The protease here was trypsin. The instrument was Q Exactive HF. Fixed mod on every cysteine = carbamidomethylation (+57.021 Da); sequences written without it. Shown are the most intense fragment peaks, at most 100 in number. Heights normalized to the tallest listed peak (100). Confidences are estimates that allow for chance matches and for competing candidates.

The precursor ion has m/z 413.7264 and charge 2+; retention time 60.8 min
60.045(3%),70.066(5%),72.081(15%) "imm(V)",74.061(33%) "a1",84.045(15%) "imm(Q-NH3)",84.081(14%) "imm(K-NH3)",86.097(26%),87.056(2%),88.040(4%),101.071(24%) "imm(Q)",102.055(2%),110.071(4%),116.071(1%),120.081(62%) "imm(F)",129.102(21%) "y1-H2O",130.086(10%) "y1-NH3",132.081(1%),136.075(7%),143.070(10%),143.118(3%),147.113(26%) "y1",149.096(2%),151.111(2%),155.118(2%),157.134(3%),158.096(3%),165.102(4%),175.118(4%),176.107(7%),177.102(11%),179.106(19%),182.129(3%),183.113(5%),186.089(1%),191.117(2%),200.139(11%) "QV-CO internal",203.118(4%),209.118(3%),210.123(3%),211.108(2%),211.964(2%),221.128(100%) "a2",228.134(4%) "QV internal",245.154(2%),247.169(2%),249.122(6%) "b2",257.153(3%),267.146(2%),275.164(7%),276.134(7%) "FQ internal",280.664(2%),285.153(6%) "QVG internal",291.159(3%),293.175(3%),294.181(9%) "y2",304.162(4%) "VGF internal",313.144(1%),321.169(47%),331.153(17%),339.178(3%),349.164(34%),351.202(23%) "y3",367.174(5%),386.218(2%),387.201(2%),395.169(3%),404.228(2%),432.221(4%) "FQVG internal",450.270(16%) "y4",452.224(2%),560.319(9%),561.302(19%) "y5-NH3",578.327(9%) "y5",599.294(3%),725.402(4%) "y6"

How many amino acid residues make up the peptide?
7 residues.

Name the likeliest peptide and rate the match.
TFQVGFK, probability 0.99

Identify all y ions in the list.
y1, y2, y3, y4, y5 and y6.

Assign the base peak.
m/z 221.128 corresponds to a2, i.e. the first 2 residues (TF), charge 1+, minus CO.